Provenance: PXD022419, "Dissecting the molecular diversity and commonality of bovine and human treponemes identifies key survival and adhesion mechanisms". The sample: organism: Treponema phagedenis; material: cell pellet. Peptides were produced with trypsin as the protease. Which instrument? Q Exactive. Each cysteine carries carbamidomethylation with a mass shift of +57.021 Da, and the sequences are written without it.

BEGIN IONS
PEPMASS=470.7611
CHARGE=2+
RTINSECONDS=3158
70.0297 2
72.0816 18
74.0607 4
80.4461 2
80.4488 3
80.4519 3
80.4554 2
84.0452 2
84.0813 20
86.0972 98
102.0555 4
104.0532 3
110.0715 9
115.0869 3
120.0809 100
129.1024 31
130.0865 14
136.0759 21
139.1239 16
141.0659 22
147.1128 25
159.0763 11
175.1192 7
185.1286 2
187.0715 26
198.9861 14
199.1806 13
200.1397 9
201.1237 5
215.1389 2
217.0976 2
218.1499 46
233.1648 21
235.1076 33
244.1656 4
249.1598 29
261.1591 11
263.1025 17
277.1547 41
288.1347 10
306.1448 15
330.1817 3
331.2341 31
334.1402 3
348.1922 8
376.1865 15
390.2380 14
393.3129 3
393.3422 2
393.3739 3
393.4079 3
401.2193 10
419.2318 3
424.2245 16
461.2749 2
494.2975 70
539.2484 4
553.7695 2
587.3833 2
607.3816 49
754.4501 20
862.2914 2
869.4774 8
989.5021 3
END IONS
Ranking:
  ADFIYLAK | high
Modified residues: none | Chemical formula: C46H69N9O12 | Error: +1.1 ppm | Bond coverage: 7 of 7 | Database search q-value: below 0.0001 | Residues whose order the peaks leave open: none
Annotated peaks:
  147.1128 y1
  218.1499 y2
  331.2341 y3
  494.2975 y4
  607.3816 y5
  754.4501 y6
  869.4774 y7
  187.0715 b2
  334.1402 b3
  129.1024 y1-H2O
  130.0865 y1-NH3
  200.1397 y2-H2O
  201.1237 y2-NH3
  159.0763 a2
  306.1448 a3
  185.1286 int LA
  233.1648 int FI-CO
  235.1076 int DF-CO
  249.1598 int IY-CO
  261.1591 int FI
  263.1025 int DF
  277.1547 int IY
  348.1922 int YLA
  376.1865 int DFI
  390.2380 int IYL
  424.2245 int FIY
  461.2749 int IYLA
  539.2484 int DFIY
  84.0813 K-NH3 immonium
  86.0972 L/I immonium
  120.0809 F immonium
  136.0759 Y immonium